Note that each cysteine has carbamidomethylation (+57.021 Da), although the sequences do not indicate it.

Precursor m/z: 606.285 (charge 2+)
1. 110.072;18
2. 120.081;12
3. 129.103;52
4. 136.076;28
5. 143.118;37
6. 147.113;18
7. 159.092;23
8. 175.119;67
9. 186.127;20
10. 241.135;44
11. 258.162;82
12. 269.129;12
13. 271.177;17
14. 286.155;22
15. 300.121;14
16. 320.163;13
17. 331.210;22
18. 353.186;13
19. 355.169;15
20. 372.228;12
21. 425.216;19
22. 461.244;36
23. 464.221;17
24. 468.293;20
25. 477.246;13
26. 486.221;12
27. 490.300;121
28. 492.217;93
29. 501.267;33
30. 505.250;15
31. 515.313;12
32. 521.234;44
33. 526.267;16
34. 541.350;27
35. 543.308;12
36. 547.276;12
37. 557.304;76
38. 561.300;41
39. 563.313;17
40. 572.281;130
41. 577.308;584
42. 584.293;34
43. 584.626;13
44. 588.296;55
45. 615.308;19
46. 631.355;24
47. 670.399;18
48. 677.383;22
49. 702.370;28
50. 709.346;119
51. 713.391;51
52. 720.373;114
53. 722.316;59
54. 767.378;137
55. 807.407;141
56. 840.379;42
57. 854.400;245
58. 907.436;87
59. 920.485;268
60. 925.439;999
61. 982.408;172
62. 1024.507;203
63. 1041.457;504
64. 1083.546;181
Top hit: GIGGSMHFYSR (confidence 99%)
Molecular formula: C53H78N16O15S; Backbone bonds with an ion: 6 of 10; Protein: Pyruvate dehydrogenase E1 component subunit alpha (PPAR00522_LOCUS11481, A0A7S0UY10); Residues: 150-160; Measured neutral mass: 1210.555 Da; Order taken from the database: G1-I2, G3-S5, Y9-S10
Interpreted peaks:
1. 110.072;18 "immonium H"
2. 120.081;12 "immonium F"
3. 129.103;52 "?"
4. 136.076;28 "immonium Y"
5. 143.118;37 "a2"
6. 147.113;18 "?"
7. 159.092;23 "?"
8. 175.119;67 "y1"
9. 186.127;20 "?"
10. 241.135;44 "?"
11. 258.162;82 "?"
12. 269.129;12 "?"
13. 271.177;17 "?"
14. 286.155;22 "?"
15. 300.121;14 "?"
16. 320.163;13 "?"
17. 331.210;22 "?"
18. 353.186;13 "?"
19. 355.169;15 "y5++"
20. 372.228;12 "?"
21. 425.216;19 "y3"
22. 461.244;36 "?"
23. 464.221;17 "?"
24. 468.293;20 "?"
25. 477.246;13 "?"
26. 486.221;12 "?"
27. 490.300;121 "?"
28. 492.217;93 "?"
29. 501.267;33 "?"
30. 505.250;15 "?"
31. 515.313;12 "?"
32. 521.234;44 "y9++"
33. 526.267;16 "?"
34. 541.350;27 "?"
35. 543.308;12 "?"
36. 547.276;12 "?"
37. 557.304;76 "?"
38. 561.300;41 "?"
39. 563.313;17 "?"
40. 572.281;130 "y4"
41. 577.308;584 "?"
42. 584.293;34 "?"
43. 584.626;13 "?"
44. 588.296;55 "?"
45. 615.308;19 "?"
46. 631.355;24 "?"
47. 670.399;18 "?"
48. 677.383;22 "?"
49. 702.370;28 "?"
50. 709.346;119 "y5"
51. 713.391;51 "?"
52. 720.373;114 "?"
53. 722.316;59 "?"
54. 767.378;137 "?"
55. 807.407;141 "?"
56. 840.379;42 "y6"
57. 854.400;245 "?"
58. 907.436;87 "?"
59. 920.485;268 "?"
60. 925.439;999 "?"
61. 982.408;172 "?"
62. 1024.507;203 "?"
63. 1041.457;504 "y9"
64. 1083.546;181 "?"

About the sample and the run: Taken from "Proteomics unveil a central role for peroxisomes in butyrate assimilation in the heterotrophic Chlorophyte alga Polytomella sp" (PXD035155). The biological source of the sample is Polytomella sp. SAG 198.80. Sample conditions: strain: SAG 198.80; material: cells; medium: HBP medium with butyrate (1 gC/L); time: exponential growth phase. Protease: trypsin. Instrument = Q Exactive HF.